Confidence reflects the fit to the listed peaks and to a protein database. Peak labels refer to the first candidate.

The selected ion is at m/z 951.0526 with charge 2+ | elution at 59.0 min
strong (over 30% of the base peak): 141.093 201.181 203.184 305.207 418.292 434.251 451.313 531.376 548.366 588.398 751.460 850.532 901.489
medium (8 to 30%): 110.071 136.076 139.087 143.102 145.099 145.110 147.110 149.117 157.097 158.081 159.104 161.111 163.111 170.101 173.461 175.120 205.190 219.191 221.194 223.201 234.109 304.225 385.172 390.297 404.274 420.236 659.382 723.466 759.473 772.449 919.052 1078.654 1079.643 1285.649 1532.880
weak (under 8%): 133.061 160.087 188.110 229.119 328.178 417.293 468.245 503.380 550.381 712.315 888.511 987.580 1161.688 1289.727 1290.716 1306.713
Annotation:
y1 +K(+304.21)	451.31
y2 +P	548.37
b1 +(+304.21)-I	418.29
b2 +L	531.38
b3 +G	588.40
b4 +Y	751.46
b5 +V	850.53
y5-NH3(2+)	468.25
y9-CH4SO	1306.71
b9-CH4SO	1289.73
a1	390.30
a2	503.38
a4	723.47
precursor-CH4SO(2+)	919.05
imm(Y)	136.08
Proposed peptide: (+304.21)-ILGYVVEM(+15.99)QPK(+304.21)
Certainty: very strong
Precursor error: -2.5 ppm | Matched intensity: 36% | Cleavages seen: 7 of 10 | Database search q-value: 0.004 | Measured neutral mass: 1900.091 Da | Residues whose order the peaks leave open: V6-Q9

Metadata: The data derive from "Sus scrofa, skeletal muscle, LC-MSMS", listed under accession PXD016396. The biological source of the sample is Sus scrofa domesticus. Sample conditions: run type: fraction series; strain: Duroc x Landrace x Large White crossbred; material: longissimus dorsi skeletal muscle; multiplexed diets: control (1.31% lysine), lysine deficiency (0.83% lysine), lysine rescue, pooled reference; fraction: 8. The digesting enzyme was trypsin. Which instrument and fragmentation? Orbitrap Fusion and HCD.